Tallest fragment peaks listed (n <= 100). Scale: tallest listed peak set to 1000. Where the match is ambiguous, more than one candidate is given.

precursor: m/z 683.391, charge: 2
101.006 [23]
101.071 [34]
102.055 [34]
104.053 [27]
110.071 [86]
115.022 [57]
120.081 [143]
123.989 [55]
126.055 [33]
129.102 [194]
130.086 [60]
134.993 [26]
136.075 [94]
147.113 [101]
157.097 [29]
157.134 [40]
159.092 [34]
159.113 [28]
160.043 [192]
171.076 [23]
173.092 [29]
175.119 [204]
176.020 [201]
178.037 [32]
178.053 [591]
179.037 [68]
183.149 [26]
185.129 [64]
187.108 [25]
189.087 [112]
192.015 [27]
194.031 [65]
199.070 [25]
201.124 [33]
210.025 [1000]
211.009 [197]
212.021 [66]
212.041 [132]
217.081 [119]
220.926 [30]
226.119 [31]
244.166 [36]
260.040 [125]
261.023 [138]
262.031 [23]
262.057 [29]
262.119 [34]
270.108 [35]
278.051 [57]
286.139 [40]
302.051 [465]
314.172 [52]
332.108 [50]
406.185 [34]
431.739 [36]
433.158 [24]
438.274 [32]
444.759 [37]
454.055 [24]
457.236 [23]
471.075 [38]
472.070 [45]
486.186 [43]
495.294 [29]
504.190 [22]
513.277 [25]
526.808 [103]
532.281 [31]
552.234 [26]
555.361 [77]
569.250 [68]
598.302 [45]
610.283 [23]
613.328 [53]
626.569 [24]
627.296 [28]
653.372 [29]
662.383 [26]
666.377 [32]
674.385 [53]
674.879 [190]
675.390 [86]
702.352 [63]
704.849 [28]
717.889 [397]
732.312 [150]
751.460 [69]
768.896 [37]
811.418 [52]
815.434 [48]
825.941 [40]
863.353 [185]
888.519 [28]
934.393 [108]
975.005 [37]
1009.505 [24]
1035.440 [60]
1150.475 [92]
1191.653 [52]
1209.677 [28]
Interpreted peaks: 175.119 y1 +R; 555.361 y5; 526.808 y9^2; 185.129 b2 +AL; 314.172 b3 +E; 598.302 b5 +FH; 811.418 b7 +GR; 1191.653 b11; 751.460 y7-NH3; 888.519 y8-NH3; 444.759 y8-NH3^2; 157.134 a2; 674.385 precursor-H2O^2; 674.879 precursor-NH3^2; 102.055 immonium E; 110.071 immonium H; 120.081 immonium F
Putative peptide: ALEFHGRPLLGR (90%)
Elemental formula: C62H100N20O15; Calculated mass: 1364.7677 Da; Intensity explained: 16%; Bond coverage: 5 of 11; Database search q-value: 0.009; Residues the ladder does not order: A1-L2, F4-H5, G6-R7, P8-G11

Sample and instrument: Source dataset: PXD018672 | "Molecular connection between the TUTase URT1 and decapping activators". The specimen is from Arabidopsis thaliana. Digest: trypsin.